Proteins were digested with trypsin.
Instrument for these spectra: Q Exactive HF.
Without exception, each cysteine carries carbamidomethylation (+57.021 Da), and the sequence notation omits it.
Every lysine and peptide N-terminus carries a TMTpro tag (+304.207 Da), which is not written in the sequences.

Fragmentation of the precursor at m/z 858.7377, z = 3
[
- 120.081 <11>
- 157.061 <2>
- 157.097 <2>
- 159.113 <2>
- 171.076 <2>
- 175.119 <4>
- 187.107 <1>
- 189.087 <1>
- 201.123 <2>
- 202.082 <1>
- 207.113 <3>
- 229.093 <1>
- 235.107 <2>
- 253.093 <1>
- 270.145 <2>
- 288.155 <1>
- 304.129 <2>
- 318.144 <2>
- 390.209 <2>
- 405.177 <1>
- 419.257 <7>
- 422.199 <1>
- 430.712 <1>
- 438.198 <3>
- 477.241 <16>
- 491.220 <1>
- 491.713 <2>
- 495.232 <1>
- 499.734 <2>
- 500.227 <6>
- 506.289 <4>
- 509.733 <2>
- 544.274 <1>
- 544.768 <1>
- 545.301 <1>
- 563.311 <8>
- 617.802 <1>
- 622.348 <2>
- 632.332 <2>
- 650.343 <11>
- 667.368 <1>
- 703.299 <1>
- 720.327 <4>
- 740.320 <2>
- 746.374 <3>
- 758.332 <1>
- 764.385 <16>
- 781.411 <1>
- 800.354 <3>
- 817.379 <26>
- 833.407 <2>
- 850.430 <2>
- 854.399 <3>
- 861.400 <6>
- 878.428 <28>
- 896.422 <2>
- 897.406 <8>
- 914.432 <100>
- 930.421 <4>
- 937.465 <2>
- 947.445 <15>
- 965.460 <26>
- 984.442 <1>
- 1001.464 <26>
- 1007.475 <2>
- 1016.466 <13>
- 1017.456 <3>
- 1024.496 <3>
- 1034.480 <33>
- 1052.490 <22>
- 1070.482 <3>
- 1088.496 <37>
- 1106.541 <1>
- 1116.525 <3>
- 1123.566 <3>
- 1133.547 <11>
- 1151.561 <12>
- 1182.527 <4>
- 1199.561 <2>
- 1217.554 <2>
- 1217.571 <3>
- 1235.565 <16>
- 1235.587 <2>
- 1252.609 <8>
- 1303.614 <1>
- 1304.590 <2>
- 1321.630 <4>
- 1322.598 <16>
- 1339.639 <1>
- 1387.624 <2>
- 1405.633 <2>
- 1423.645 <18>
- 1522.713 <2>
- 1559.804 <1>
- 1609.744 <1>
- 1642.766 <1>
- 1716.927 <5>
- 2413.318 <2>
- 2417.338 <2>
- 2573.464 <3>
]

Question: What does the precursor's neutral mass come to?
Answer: 2573.191 Da, which is the difference m/z − 1.00728 multiplied by 3.

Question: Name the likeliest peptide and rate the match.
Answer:
* NSGSNNSSVTSFSSPPQDSSQR, very high

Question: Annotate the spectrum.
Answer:
| m/z | ion |
|---|---|
| 120.08 | imm. F |
| 159.11 | int(SV-CO) |
| 171.08 | int(TS-H2O) |
| 175.12 | y1 |
| 187.11 | int(SV) |
| 189.09 | int(TS) |
| 201.12 | int(VT) |
| 202.08 | int(SN) |
| 207.11 | int(SF-CO) |
| 229.09 | int(NN) |
| 235.11 | int(SF) |
| 270.15 | int(SVT-H2O) |
| 288.16 | int(SVT) |
| 390.21 | y3 |
| 419.26 | b1 |
| 438.20 | int(PPQD) |
| 477.24 | y4 |
| 506.29 | b2 |
| 545.30 | b3-H2O |
| 563.31 | b3 |
| 622.35 | a4 |
| 632.33 | b4-H2O |
| 650.34 | b4 |
| 703.30 | y6-NH3 |
| 720.33 | y6 |
| 746.37 | b5-H2O |
| 764.39 | b5 |
| 800.35 | y7-NH3 |
| 817.38 | y7 |
| 850.43 | a6 |
| 861.40 | b6-NH3 |
| 878.43 | b6 |
| 896.42 | y8-H2O |
| 897.41 | y8-NH3 |
| 914.43 | y8 |
| 937.47 | a7 |
| 947.45 | b7-H2O |
| 965.46 | b7 |
| 984.44 | y9-NH3 |
| 1001.46 | y9 |
| 1024.50 | a8 |
| 1034.48 | b8-H2O |
| 1052.49 | b8 |
| 1070.48 | y10-H2O |
| 1088.50 | y10 |
| 1123.57 | a9 |
| 1133.55 | b9-H2O |
| 1151.56 | b9 |
| 1217.55 | y11-H2O |
| 1235.57 | y11 |
| 1235.59 | b10-NH3 |
| 1252.61 | b10 |
| 1304.59 | y12-H2O |
| 1321.63 | b11-H2O |
| 1322.60 | y12 |
| 1339.64 | b11 |
| 1405.63 | y13-H2O |
| 1423.65 | y13 |
| 1522.71 | y14 |
| 1609.74 | y15 |
| 1642.77 | b14-H2O |

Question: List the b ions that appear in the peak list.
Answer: b1, b2, b3, b4, b5, b6, b7, b8, b9, b10 and b11.